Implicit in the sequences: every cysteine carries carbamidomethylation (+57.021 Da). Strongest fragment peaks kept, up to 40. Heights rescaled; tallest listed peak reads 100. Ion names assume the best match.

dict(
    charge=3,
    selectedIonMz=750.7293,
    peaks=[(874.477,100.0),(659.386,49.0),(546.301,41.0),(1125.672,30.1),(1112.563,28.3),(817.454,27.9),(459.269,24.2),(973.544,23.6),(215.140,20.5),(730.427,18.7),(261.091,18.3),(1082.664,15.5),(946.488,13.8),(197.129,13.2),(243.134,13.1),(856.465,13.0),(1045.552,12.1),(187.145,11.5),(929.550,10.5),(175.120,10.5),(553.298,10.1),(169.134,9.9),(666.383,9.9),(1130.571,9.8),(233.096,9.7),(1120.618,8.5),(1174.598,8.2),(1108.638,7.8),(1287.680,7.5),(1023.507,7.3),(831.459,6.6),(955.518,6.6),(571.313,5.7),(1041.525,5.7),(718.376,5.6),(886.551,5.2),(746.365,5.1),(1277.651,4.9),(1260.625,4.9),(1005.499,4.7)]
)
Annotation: 175.120 [y1 +R]; 459.269 [y4 +GNI]; 546.301 [y5 +S]; 659.386 [y6 +I]; 730.427 [y7 +A]; 817.454 [y8 +S]; 874.477 [y9 +G]; 973.544 [y10 +V]; 1120.618 [y11 +F]; 243.134 [b2 +EL]; 571.313 [b5 +LNT]; 1130.571 [b11]; 1277.651 [b12 +F]; 856.465 [y9-H2O]; 553.298 [b5-H2O]; 666.383 [b6-H2O]; 1041.525 [b10-H2O]; 1112.563 [b11-H2O]; 1260.625 [b12-NH3]; 215.140 [a2]
Sequence: ELLNTISNSSAFVGSAISGNIR
Probability: 0.99
PTMs: none
Monoisotopic mass: 2249.1652 Da
Mass error: +0.4 ppm
Share of listed intensity explained: 67%
Bonds covered: 11 of 21
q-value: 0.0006
Residues whose order the peaks leave open: E1-L2, L3-T5, I6-A11, G19-I21

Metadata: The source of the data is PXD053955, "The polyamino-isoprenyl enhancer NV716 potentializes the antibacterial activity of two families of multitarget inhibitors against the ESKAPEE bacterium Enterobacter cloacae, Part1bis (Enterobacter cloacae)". The sample is from Enterobacter cloacae. Conditions of this sample: strain: ATCC 23355; material: cell lysate; extract: streptavidin enrichment of click-labelled proteins. The peptides result from digestion with trypsin. Data acquired on Q Exactive Plus. Peaks come from MaxQuant's processed lists, in which most multiply charged fragments are given as 1+.